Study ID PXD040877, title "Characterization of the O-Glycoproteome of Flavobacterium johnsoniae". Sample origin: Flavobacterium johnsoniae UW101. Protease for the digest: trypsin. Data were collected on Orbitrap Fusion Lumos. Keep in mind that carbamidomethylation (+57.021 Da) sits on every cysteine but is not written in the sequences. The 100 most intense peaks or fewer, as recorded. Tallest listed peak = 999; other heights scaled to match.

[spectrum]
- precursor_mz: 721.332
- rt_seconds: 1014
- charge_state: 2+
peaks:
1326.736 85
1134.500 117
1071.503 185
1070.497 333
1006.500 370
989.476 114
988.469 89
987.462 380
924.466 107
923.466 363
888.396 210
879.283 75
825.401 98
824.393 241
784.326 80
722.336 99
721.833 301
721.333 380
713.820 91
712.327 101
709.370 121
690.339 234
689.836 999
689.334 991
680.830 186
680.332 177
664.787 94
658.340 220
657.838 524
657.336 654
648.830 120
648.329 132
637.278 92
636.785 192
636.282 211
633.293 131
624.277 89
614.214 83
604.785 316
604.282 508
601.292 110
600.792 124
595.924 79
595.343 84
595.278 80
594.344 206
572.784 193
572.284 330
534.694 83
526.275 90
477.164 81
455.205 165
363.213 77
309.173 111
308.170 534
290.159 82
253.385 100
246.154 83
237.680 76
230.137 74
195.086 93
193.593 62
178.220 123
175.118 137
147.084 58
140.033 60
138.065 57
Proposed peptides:
1) LGHM[+15.9949]VDDKM[+15.9949]HAR | 99%
Chemical formula: C58H96N20O19S2
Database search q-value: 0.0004
Protein match: DNA-directed RNA polymerase subunit beta (rpoB, A5FIJ3)
Taxon: Flavobacterium johnsoniae
Measured neutral mass: 1440.649 Da
Ions assigned:
175.118  y1+
246.154  y2+
888.396  y7+
987.462  y8+
1134.500  y9+
636.282  y10++
664.787  y11++
308.170  b3+
455.205  b4+
784.326  b7+
594.344  y5-CH4SO+
709.370  y6-CH4SO+
824.393  y7-CH4SO+
923.466  y8-CH4SO+
1070.497  y9-CH4SO+
604.282  y10-CH4SO++
290.159  b3-H2O+
689.334  parent-CH4SO++
712.327  parent-H2O++
721.333  parent++
477.164  internal M[+15.9949]VDD
309.173  b3+ isotope
595.343  y5-CH4SO+ isotope
604.785  y10-CH4SO++ isotope
636.785  y10++ isotope
689.836  parent-CH4SO++ isotope
690.339  parent-CH4SO++ 2nd isotope
721.833  parent++ isotope
722.336  parent++ 2nd isotope
825.401  y7-CH4SO+ isotope
924.466  y8-CH4SO+ isotope
988.469  y8+ isotope
1071.503  y9-CH4SO+ isotope